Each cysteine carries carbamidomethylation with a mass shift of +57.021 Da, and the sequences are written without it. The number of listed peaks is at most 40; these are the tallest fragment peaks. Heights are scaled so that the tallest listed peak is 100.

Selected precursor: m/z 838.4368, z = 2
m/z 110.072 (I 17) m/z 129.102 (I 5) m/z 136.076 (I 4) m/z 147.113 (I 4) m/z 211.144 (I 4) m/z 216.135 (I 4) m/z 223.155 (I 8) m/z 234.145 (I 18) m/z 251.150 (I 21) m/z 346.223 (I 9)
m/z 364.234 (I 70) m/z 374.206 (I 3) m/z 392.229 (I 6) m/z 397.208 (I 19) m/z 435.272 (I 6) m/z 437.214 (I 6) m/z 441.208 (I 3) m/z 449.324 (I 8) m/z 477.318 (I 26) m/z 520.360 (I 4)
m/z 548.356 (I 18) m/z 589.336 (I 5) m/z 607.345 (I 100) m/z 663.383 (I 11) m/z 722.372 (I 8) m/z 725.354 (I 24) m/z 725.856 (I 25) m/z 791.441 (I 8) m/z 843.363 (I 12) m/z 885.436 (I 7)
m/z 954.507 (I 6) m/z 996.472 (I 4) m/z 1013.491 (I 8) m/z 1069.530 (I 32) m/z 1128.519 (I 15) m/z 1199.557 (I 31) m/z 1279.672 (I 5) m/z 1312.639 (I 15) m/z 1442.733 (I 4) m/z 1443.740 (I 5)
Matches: {"ILHLADQYDPLYSK": "99%"}
Share of listed intensity explained: 96% | Source protein: Volume-regulated anion channel subunit LRRC8B (LRRC8B, Q6P9F7) | Precursor neutral mass: 1674.859 Da | Residues the ladder does not order: P10-L11
Peak annotations:
607.345 → y5
364.234 → b3
1069.530 → b9
1199.557 → y10
477.318 → b4
725.856 → y12++ M+1
725.354 → y12++
251.150 → internal-LH
397.208 → y3
234.145 → y2
548.356 → b5
110.072 → immonium H
1128.519 → y9
1312.639 → y11
663.383 → b6
346.223 → b3-H2O
449.324 → a4
791.441 → b7
1013.491 → y8
223.155 → internal-LH-CO
722.372 → y6
885.436 → y7
954.507 → b8
435.272 → internal-LHLA
437.214 → internal-HLAD
1443.740 → b12 M+1
129.102 → y1-H2O
1279.672 → b11
589.336 → y5-H2O
996.472 → y8-NH3
1442.733 → b12
147.113 → y1
211.144 → internal-PL
216.135 → y2-H2O
520.360 → a5
136.076 → immonium Y
374.206 → internal-PLY

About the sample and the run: Species: Homo sapiens. Fragmentation was carried out by HCD.